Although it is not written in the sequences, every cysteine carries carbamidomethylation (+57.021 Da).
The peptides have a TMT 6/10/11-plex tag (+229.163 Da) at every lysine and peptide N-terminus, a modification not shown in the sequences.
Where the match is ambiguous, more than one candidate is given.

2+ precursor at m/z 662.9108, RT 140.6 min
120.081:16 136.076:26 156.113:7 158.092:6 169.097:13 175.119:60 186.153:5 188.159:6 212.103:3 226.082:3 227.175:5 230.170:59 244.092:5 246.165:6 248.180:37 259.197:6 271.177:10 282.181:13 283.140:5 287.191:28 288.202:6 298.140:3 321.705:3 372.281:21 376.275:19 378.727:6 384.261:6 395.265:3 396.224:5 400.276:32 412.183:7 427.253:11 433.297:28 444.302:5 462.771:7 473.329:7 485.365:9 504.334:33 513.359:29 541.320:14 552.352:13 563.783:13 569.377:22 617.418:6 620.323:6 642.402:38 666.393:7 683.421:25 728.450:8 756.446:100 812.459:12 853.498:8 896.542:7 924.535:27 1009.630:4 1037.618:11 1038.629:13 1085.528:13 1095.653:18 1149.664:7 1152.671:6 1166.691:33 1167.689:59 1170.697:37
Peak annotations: 175.119 = y1 +R, 288.202 = y2 +L, 569.377 = y5 +PAL, 683.421 = y6 +N, 812.459 = y7 +E, 1038.629 = y9 +LI, 287.191 = b1 +G, 400.276 = b2 +L, 513.359 = b3 +I, 642.402 = b4 +E, 756.446 = b5 +N, 853.498 = b6 +P, 924.535 = b7 +A, 1037.618 = b8 +L, 158.092 = y1-NH3, 271.177 = y2-NH3, 384.261 = y3-NH3, 552.352 = y5-NH3, 666.393 = y6-NH3, 259.197 = a1, 372.281 = a2, 485.365 = a3, 728.450 = a5, 896.542 = a7, 1009.630 = a8, 169.097 = int. PA, 212.103 = int. NP, 226.082 = int. EN-H2O, 227.175 = int. LI, 244.092 = int. EN, 282.181 = int. PAL, 283.140 = int. NPA, 395.265 = int. PALL, 396.224 = int. NPAL, 412.183 = int. ENPA, 230.170 = tag ion
Sequence: GLIENPALLR
Match probability: 99%
Lower-ranked matches: none
Modified residues: only the fixed ones
Chemical formula: C57[13C]4H106N15[15N]O16
Calculated monoisotopic mass: 1323.8077 Da
Precursor mass error: -0.5 ppm
Explained intensity: 59%
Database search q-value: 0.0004
From protein: NADH dehydrogenase [ubiquinone] 1 beta subcomplex subunit 4 (NDUFB4, O95168)
Position in protein: 58-67
Taxon: Homo sapiens
Precursor neutral mass: 1323.807 Da
Residues the ladder does not order: none

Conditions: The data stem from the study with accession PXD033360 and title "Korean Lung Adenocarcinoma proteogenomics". The sample originates from Homo sapiens. Experimental condition: material: lung tissue; clinical group: never-smoker lung adenocarcinoma without EGFR or ALK alteration; extract: tryptic peptides, high-pH reversed-phase fraction, global proteome; fraction: 6. Cleaved with trypsin. Fragmentation was carried out by HCD, with Q Exactive as the instrument.